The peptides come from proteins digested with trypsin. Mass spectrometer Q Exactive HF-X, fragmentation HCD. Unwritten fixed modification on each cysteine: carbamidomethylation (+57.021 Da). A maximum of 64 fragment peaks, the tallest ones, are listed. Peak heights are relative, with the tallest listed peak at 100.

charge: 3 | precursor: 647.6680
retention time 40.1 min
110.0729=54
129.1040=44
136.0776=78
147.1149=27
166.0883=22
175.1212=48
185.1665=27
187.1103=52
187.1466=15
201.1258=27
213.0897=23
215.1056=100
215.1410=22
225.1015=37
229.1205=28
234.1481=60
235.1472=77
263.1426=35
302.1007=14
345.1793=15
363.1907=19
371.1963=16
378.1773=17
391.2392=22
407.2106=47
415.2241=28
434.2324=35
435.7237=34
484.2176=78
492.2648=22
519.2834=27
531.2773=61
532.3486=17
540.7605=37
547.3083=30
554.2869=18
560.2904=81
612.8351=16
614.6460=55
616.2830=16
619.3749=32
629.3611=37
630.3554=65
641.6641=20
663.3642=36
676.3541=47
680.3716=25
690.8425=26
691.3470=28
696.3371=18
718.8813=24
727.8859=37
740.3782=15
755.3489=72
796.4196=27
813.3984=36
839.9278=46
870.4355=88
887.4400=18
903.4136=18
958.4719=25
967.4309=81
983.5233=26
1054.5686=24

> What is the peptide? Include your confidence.
VYSHETGLAIGHEQMLR
Chance of being right: 99%

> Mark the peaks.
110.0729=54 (immonium H)
129.1040=44 (?)
136.0776=78 (immonium Y)
147.1149=27 (?)
166.0883=22 (?)
175.1212=48 (y1)
185.1665=27 (?)
187.1103=52 (?)
187.1466=15 (?)
201.1258=27 (?)
213.0897=23 (?)
215.1056=100 (?)
215.1410=22 (?)
225.1015=37 (?)
229.1205=28 (?)
234.1481=60 (?)
235.1472=77 (a2)
263.1426=35 (b2)
302.1007=14 (?)
345.1793=15 (?)
363.1907=19 (?)
371.1963=16 (?)
378.1773=17 (?)
391.2392=22 (?)
407.2106=47 (y6²⁺)
415.2241=28 (?)
434.2324=35 (?)
435.7237=34 (y7²⁺)
484.2176=78 (?)
492.2648=22 (y8²⁺)
519.2834=27 (?)
531.2773=61 (y14³⁺)
532.3486=17 (?)
540.7605=37 (?)
547.3083=30 (y4)
554.2869=18 (?)
560.2904=81 (y15³⁺)
612.8351=16 (y11²⁺)
614.6460=55 (y16³⁺)
616.2830=16 (b5)
619.3749=32 (?)
629.3611=37 (?)
630.3554=65 (?)
641.6641=20 (parent-H2O³⁺)
663.3642=36 (y12²⁺)
676.3541=47 (y5)
680.3716=25 (?)
690.8425=26 (?)
691.3470=28 (?)
696.3371=18 (?)
718.8813=24 (y13-H2O²⁺)
727.8859=37 (y13²⁺)
740.3782=15 (?)
755.3489=72 (?)
796.4196=27 (y14²⁺)
813.3984=36 (?)
839.9278=46 (y15²⁺)
870.4355=88 (y7)
887.4400=18 (b8)
903.4136=18 (?)
958.4719=25 (b9)
967.4309=81 (?)
983.5233=26 (y8)
1054.5686=24 (y9)